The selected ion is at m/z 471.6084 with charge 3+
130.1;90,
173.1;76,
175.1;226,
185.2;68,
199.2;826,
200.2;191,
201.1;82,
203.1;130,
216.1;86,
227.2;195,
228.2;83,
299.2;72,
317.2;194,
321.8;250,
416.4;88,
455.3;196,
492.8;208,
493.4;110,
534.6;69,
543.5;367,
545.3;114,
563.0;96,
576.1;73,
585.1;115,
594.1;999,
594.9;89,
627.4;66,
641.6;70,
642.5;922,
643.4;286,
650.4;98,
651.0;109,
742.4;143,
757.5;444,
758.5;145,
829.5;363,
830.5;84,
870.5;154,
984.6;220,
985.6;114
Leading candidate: IITTNIDPEKIR, 0.99
Modified residues: none | Elemental formula: C62H109N17O20 | Calculated mass: 1411.8035 Da | Mass error: -0.1 ppm | Measured neutral mass: 1411.803 Da | Residues whose order the peaks leave open: K10-I11
Fragment matches: 175.1 (y1), 416.4 (y3), 545.3 (y4), 642.5 (y5), 321.8 (y5 2+), 757.5 (y6), 870.5 (y7), 984.6 (y8), 492.8 (y8 2+), 543.5 (y9 2+), 594.1 (y10 2+), 650.4 (y11 2+), 227.2 (b2), 534.6 (y9-H2O 2+), 585.1 (y10-H2O 2+), 641.6 (y11-H2O 2+), 199.2 (a2), 643.4 (y5 iso1), 758.5 (y6 iso1), 985.6 (y8 iso1)

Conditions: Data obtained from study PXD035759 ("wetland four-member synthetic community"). Sample details: organism: Ruminiclostridium cellulolyticum + Desulfovibrio vulgaris + Methanospirillum hungatei + Methanosaeta concilii; strain: H10 + Hildenborough + JF-1 + GP6; material: cells (quad-culture cell pellet); medium: modified VM medium with 10 g/L cellulose. The proteins underwent trypsin digestion. Spectra were recorded on LTQ Orbitrap Elite using HCD fragmentation. MS2 resolution: low (0.5 m/z tolerance).